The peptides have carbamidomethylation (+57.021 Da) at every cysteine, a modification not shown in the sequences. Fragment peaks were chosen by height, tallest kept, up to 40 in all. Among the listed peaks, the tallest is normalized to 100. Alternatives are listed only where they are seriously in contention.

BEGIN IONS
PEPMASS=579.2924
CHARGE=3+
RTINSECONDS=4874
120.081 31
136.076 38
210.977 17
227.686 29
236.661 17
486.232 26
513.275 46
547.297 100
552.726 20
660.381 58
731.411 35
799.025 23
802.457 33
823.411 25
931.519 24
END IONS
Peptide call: EAFETGGLEAALSWVR
Reliability: 90%
Could also be: none
PTMs: none
Chemical formula: C78H118N20O25
Mass error: -1.3 ppm
Share of listed intensity explained: 49%
Source protein: Immunity-related GTPase family Q protein (IRGQ, Q8WZA9)
Protein's organism: Homo sapiens
Precursor neutral mass: 1734.855 Da
Order taken from the database: E1-E9, S13-R16
Peak assignments: [(120.081, "Imm-F"), (547.297, "y4"), (660.381, "y5"), (731.411, "y6"), (802.457, "y7")]

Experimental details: This one is from Homo sapiens. Conditions of this sample: material: colon biopsy tissue; clinical group: severe ulcerative colitis; treatment: none (no infliximab history). Digestion was done with trypsin. Instrument and fragmentation method: Orbitrap Exploris 480, HCD.